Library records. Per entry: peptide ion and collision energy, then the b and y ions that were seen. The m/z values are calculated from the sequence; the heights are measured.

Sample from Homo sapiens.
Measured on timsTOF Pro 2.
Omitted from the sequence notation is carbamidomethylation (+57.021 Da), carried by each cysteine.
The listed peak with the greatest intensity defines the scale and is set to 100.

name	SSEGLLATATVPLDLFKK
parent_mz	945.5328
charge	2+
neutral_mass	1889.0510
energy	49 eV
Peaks
361.135,47 = b(4)
474.219,55 = b(5)
535.360,41 = y(4)
587.304,86 = b(6)
650.387,67 = y(5)
658.341,28 = b(7)
759.388,48 = b(8)
830.425,53 = b(9)
860.524,100 = y(7)
931.473,62 = b(10)
959.592,53 = y(8)
1060.640,21 = y(9)
1131.677,53 = y(10)
1232.725,36 = y(11)
1303.762,18 = y(12)
1416.846,47 = y(13)
END

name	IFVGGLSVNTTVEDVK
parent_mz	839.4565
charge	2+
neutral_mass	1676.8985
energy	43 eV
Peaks
261.160,67 = b(2)
360.228,56 = b(3)
361.208,30 = y(3)
417.250,5 = b(4)
474.271,53 = b(5)
490.251,53 = y(4)
587.355,37 = b(6)
589.319,44 = y(5)
674.387,32 = b(7)
690.367,40 = y(6)
773.456,42 = b(8)
791.415,63 = y(7)
887.499,6 = b(9)
905.457,100 = y(8)
988.546,13 = b(10)
1004.526,94 = y(9)
1089.594,5 = b(11)
1091.558,65 = y(10)
1204.642,43 = y(11)
1261.663,30 = y(12)
1318.685,36 = y(13)
1417.753,31 = y(14)
END

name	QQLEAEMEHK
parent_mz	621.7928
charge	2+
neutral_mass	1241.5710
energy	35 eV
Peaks
544.255,100 = y(4)
673.297,56 = y(5)
744.334,54 = y(6)
873.377,48 = y(7)
986.461,23 = y(8)
1114.520,38 = y(9)
END

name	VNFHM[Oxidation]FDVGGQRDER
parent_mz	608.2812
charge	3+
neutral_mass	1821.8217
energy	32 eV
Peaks
214.119,43 = b(2)
304.162,100 = y(2)
361.187,51 = b(3)
419.188,30 = y(3)
458.733,62 = y(8)++
498.246,11 = b(4)
575.290,46 = y(4)
589.781,44 = y(10)++
645.281,37 = b(5)
663.299,58 = y(11)++
731.828,58 = y(12)++
760.341,62 = b(13)++
760.370,48 = y(6)
792.350,27 = b(6)
805.362,24 = y(13)++
817.391,39 = y(7)
824.862,55 = b(14)++
862.384,59 = y(14)++
907.377,28 = b(7)
916.460,11 = y(8)
1063.467,31 = b(9)
END